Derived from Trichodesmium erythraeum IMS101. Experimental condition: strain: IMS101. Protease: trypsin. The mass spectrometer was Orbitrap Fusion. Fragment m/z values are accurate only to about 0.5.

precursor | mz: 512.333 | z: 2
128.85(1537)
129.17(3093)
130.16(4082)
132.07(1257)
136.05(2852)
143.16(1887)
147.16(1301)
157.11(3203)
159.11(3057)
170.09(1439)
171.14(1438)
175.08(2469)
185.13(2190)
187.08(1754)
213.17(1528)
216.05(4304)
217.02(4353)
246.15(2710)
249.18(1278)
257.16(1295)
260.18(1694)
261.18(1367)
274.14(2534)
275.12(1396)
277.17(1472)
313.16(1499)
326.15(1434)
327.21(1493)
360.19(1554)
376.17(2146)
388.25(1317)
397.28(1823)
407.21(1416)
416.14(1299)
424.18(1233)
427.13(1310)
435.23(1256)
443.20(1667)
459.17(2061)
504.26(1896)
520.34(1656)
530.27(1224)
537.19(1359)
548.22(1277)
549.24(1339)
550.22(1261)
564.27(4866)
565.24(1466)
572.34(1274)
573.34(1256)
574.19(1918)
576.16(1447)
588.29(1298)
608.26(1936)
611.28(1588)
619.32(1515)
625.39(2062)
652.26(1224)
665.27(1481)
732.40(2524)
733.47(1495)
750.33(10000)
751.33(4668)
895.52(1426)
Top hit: KYLVIFLK [secure]
Modified residues: none
Molecular formula: C53H86N10O10
Intensity explained: 19%
Bonds covered: 7 of 7
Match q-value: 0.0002
Protein: Small ribosomal subunit protein uS8 (rpsH, Q110C0)
Order not fixed by the main ion series: none
Assigned peaks:
* 129.17 = y1-18
* 136.05 = imm Y
* 147.16 = y1
* 260.18 = y2
* 274.14 = b2-18
* 388.25 = b3-17
* 407.21 = y3
* 504.26 = b4
* 520.34 = y4
* 619.32 = y5
* 732.40 = y6
* 733.47 = y6 iso1
* 895.52 = y7